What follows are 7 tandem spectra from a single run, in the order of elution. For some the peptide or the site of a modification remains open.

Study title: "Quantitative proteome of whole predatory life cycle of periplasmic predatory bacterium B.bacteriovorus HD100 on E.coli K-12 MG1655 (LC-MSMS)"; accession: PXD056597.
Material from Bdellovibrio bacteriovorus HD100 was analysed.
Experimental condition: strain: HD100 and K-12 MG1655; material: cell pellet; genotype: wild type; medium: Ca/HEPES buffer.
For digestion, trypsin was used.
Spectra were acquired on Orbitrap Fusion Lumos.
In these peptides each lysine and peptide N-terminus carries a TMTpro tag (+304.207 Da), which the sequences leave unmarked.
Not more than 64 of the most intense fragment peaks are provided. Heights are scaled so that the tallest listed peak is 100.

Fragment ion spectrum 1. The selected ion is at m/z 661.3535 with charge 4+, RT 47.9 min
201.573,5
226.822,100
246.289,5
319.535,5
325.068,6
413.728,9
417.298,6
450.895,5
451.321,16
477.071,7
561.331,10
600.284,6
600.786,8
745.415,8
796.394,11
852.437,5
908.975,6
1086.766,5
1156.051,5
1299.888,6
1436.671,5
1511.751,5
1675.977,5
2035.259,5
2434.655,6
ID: unknown

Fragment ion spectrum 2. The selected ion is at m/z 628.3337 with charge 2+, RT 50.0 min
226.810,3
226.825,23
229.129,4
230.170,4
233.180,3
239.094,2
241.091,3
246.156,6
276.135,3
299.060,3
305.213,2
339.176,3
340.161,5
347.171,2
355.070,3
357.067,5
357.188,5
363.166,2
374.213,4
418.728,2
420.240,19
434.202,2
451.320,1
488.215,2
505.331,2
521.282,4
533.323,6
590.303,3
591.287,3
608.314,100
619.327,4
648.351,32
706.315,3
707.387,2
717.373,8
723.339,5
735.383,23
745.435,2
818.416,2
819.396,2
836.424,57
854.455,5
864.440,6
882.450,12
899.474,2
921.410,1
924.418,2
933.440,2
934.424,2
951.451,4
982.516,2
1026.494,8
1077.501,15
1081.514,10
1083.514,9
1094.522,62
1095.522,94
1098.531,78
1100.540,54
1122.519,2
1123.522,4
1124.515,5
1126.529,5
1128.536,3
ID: DIDSFQAR (confident)
Formula: C48[13C]7H87N13[15N]2O18
Calculated mass: 1254.6529 Da
Share of listed intensity explained: 43%
From protein: Chorismate synthase (aroC, Q6MHP7)
Location: 181-188
Ion assignments: 608.314 (y5) | 836.424 (y7) | 648.351 (b3) | 735.383 (b4) | 420.240 (b1) | 882.450 (b5) | 717.373 (b4-H2O) | 246.156 (y2) | 533.323 (b2) | 864.440 (b5-H2O) | 854.455 (a5) | 723.339 (y6) | 357.188 (y3-NH3) | 521.282 (y4) | 229.129 (y2-NH3) | 619.327 (precursor-H2O++) | 374.213 (y3) | 591.287 (y5-NH3) | 706.315 (y6-NH3) | 590.303 (y5-H2O) | 276.135 (int FQ) | 819.396 (y7-NH3) | 305.213 (tag ion) | 434.202 (int SFQA) | 363.166 (int SFQ) | 347.171 (int FQA) | 505.331 (a2) | 818.416 (y7-H2O) | 707.387 (a4)

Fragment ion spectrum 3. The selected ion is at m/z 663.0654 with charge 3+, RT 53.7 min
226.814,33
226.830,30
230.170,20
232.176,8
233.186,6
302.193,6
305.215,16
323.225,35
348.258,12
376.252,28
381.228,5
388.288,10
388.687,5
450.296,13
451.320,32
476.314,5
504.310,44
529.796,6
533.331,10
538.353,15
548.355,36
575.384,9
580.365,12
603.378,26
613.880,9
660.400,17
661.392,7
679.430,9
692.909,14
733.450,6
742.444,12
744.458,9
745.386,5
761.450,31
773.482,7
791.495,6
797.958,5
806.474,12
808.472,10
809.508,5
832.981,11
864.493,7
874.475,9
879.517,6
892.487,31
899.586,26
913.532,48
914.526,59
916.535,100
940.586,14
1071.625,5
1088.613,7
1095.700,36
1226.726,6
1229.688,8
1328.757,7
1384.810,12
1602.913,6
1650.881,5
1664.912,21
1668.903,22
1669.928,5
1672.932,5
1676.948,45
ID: unknown

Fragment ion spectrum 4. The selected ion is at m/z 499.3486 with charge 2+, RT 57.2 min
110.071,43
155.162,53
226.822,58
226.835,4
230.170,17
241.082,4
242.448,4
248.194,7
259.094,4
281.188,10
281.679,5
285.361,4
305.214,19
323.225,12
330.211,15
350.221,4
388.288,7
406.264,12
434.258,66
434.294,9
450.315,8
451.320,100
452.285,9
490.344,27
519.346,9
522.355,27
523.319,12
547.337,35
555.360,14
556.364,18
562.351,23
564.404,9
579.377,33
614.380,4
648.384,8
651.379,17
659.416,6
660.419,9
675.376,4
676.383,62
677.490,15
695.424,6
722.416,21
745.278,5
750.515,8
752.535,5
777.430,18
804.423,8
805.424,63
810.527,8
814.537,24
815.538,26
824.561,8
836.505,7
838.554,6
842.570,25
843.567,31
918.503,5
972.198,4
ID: unassigned

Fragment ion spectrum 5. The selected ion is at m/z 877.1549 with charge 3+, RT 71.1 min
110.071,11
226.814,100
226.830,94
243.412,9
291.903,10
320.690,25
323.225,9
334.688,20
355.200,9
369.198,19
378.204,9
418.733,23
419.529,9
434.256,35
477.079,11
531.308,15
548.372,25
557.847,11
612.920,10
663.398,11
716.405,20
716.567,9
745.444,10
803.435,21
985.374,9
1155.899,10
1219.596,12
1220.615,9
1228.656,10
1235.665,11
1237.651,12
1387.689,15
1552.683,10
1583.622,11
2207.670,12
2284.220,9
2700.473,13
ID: not identified

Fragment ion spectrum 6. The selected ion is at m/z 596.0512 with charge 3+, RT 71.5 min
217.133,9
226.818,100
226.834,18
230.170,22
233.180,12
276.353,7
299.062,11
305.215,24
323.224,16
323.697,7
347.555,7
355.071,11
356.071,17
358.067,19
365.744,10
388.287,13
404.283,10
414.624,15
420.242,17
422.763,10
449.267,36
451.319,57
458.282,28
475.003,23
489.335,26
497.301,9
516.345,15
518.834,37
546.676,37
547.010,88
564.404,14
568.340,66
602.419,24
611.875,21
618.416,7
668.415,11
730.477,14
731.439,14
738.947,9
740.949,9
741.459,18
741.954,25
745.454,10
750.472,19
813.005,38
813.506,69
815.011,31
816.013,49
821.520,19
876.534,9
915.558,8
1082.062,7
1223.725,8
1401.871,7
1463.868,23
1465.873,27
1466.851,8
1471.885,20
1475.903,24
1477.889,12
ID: DKIAWLK (likely)
Ion assignments: 451.319 (y1) | 518.834 (b4++) | 305.215 (tag ion) | 611.875 (b5++) | 821.520 (y4) | 420.242 (b1) | 564.404 (y2) | 668.415 (b6++)

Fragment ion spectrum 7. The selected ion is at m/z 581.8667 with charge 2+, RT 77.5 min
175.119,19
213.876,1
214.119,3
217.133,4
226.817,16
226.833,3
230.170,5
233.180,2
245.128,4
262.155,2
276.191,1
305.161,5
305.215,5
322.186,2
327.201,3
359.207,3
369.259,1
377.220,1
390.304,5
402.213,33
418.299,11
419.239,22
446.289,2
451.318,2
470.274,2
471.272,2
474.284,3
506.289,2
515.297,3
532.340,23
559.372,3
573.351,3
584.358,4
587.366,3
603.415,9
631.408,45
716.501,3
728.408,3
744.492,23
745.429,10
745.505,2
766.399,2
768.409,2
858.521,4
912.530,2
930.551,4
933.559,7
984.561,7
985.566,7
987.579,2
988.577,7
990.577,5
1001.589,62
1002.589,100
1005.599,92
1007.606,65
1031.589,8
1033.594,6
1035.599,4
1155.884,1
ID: LNVIPFR (probable)
Formula: C49[13C]7H92N12[15N]2O12
Calculated mass: 1161.7195 Da
Share of listed intensity explained: 33%
From protein: Nitrogen assimilation regulatory protein NtrX (ntrX, Q6MIW1)
Location: 305-311
Ion assignments: 631.408 (b3) | 402.213 (y3-NH3) | 532.340 (b2) | 744.492 (b4) | 419.239 (y3) | 175.119 (y1) | 418.299 (b1) | 745.429 (y6) | 603.415 (a3) | 305.161 (y2-NH3) | 305.215 (tag ion) | 390.304 (a1) | 728.408 (y6-NH3) | 515.297 (y4-NH3) | 573.351 (precursor-NH3++) | 716.501 (a4) | 327.201 (int NVI) | 322.186 (y2)